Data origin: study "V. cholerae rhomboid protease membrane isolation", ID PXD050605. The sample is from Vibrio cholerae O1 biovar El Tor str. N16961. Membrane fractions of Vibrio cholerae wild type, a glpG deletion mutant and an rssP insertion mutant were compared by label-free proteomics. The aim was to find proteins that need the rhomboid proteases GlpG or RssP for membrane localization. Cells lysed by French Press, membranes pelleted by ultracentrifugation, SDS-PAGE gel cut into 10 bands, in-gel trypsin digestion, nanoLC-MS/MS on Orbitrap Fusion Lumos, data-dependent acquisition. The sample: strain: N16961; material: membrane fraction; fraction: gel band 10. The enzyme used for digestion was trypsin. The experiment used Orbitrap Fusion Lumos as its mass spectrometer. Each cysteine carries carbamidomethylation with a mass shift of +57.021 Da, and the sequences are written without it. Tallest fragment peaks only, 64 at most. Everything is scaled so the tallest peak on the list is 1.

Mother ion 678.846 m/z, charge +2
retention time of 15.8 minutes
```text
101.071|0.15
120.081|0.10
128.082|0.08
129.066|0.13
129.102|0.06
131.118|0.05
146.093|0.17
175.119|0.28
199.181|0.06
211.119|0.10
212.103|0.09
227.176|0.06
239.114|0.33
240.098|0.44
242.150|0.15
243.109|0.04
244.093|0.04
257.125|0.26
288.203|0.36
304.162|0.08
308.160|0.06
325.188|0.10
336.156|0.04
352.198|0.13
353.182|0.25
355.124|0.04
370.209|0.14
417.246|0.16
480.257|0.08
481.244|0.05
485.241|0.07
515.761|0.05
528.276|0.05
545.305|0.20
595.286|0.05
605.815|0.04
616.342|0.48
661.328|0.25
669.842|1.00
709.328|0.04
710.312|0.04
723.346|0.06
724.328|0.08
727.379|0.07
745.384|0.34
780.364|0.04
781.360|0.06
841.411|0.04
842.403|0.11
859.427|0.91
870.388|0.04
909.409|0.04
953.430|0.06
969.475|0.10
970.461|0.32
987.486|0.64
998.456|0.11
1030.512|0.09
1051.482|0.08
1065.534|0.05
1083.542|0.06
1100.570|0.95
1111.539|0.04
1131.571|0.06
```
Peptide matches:
1. QQLQNEAQELR, probability 0.99
Mods: none | Chemical formula: C55H93N19O21 | Monoisotopic mass: 1355.6793 Da | Bond coverage: 9 of 10 | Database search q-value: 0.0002 | Species: Vibrio cholerae | Measured neutral mass: 1355.677 Da
Annotation:
* 101.071 = a1
* 175.119 = y1
* 239.114 = b2-H2O
* 240.098 = b2-NH3
* 242.150 = int. QL
* 243.109 = int. QN
* 244.093 = int. NE
* 257.125 = b2
* 288.203 = y2
* 352.198 = b3-H2O
* 353.182 = b3-NH3
* 370.209 = b3
* 417.246 = y3
* 480.257 = b4-H2O
* 481.244 = b4-NH3
* 485.241 = y8-H2O^2
* 528.276 = y4-NH3
* 545.305 = y4
* 595.286 = b5-NH3
* 605.815 = y10-H2O^2
* 616.342 = y5
* 669.842 = p-H2O^2
* 723.346 = b6-H2O
* 724.328 = b6-NH3
* 727.379 = y6-H2O
* 745.384 = y6
* 841.411 = y7-H2O
* 842.403 = y7-NH3
* 859.427 = y7
* 969.475 = y8-H2O
* 970.461 = y8-NH3
* 987.486 = y8
* 1051.482 = b9-H2O
* 1083.542 = y9-NH3
* 1100.570 = y9